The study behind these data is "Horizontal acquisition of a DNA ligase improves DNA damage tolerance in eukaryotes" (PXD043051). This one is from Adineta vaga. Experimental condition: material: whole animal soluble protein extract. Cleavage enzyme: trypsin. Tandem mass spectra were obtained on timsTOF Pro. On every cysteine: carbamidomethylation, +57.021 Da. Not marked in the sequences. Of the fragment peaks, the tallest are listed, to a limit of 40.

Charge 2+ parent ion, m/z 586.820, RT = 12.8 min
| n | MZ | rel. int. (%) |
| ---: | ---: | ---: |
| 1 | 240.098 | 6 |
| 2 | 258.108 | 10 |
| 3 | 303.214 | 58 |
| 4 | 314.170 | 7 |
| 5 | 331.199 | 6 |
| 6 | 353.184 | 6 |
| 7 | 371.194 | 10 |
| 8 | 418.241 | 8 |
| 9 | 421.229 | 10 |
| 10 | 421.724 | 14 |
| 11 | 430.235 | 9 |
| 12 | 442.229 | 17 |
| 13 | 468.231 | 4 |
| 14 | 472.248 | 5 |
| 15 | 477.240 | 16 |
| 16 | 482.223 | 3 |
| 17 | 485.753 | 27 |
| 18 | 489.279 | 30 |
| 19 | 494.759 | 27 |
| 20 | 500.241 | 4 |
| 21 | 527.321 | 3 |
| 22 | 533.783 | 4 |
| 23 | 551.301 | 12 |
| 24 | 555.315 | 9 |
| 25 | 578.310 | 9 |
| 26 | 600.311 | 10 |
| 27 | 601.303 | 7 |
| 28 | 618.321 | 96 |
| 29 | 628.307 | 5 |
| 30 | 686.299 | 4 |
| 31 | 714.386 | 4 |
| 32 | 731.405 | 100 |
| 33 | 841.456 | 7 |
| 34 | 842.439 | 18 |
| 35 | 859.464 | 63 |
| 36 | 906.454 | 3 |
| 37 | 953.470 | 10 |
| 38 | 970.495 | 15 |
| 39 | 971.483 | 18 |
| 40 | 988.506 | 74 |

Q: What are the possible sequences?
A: AIEQIEADKR
Assignment confidence: 99%

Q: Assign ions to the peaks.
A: y2 303.214, y3 418.241, y4 489.279, y5 618.321, y6 731.405, y7 859.464, y7++ 430.235, y8 988.506, y8++ 494.759, y9++ 551.301, b3 314.170, b4 442.229, b5 555.315, y4-NH3 472.248, y5-H2O 600.311, y7-H2O 841.456, y7-NH3 842.439, y7-H2O++ 421.229, y7-NH3++ 421.724, y8-H2O 970.495, y8-NH3 971.483, y8-H2O++ 485.753, a5 527.321, int(EQ-H2O) 240.098, int(EQ) 258.108, int(IEQ-H2O) 353.184, int(IEQ) 371.194

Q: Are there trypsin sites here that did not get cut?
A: It contains 1, located after K9.

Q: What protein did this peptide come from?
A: L-2-hydroxyglutarate dehydrogenase, mitochondrial (XAT740_LOCUS32932, A0A815JLS2, Adineta ricciae), residues 598 to 607 (not unique: other genes encoding it, 6).

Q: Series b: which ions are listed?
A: b3, b4 and b5.

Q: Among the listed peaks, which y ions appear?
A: y2, y3, y4, y5, y6, y7, y8 and y9.